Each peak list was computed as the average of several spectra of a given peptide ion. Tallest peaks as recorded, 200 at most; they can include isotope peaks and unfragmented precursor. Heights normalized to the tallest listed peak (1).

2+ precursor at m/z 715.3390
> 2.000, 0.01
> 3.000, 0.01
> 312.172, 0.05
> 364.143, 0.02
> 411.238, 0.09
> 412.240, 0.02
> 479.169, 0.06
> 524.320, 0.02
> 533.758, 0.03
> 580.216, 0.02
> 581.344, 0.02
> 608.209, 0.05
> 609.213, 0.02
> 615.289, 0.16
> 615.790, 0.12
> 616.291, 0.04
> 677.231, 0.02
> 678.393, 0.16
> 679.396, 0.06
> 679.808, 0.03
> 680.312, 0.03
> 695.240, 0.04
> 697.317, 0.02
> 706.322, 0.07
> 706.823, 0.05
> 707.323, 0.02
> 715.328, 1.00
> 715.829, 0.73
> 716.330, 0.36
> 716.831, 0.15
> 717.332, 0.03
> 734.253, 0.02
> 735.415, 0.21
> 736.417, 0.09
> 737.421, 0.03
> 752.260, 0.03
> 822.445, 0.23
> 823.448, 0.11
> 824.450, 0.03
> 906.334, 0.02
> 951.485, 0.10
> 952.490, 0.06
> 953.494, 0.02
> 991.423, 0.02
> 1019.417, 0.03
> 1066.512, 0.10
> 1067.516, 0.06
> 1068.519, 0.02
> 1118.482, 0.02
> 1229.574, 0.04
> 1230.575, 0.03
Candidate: AEYDESGPGIVHR
Reliability: 99%
Formula: C61H92N18O22; Cleavages seen: 11 of 12; Order not fixed by the main ion series: H12-R13
Peak identities:
  715.328 precursor(2+)
  715.829 precursor(2+) isotope
  716.330 precursor(2+) 2nd isotope
  822.445 y8
  735.415 y7
  678.393 y6
  615.289 y11(2+)
  716.831 precursor(2+) 3rd isotope
  615.790 y11(2+) isotope
  823.448 y8 isotope
  1066.512 y10
  951.485 y9
  411.238 y3
  736.417 y7 isotope
  706.322 precursor-18(2+)
  1067.516 y10 isotope
  679.396 y6 isotope
  952.490 y9 isotope
  479.169 b4
  608.209 b5
  312.172 y2
  706.823 precursor-18(2+) isotope
  616.291 y11(2+) 2nd isotope
  1229.574 y11
  695.240 b6
  679.808 y12(2+)
  680.312 y12(2+) isotope
  1230.575 y11 isotope
  533.758 y10(2+)
  824.450 y8 2nd isotope
  1019.417 b10
  737.421 y7 2nd isotope
  752.260 b7
  906.334 b9
  364.143 b3
  412.240 y3 isotope
  707.323 precursor-18(2+) 2nd isotope
  580.216 a5
  581.344 y5
  524.320 y4
  953.494 y9 2nd isotope
  1068.519 y10 2nd isotope
  609.213 b5 isotope
  734.253 b7-18
  1118.482 b11
  677.231 b6-18
  991.423 a10

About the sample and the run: The sample under study is from Zea mays. The technique used to fragment the peptides was CID.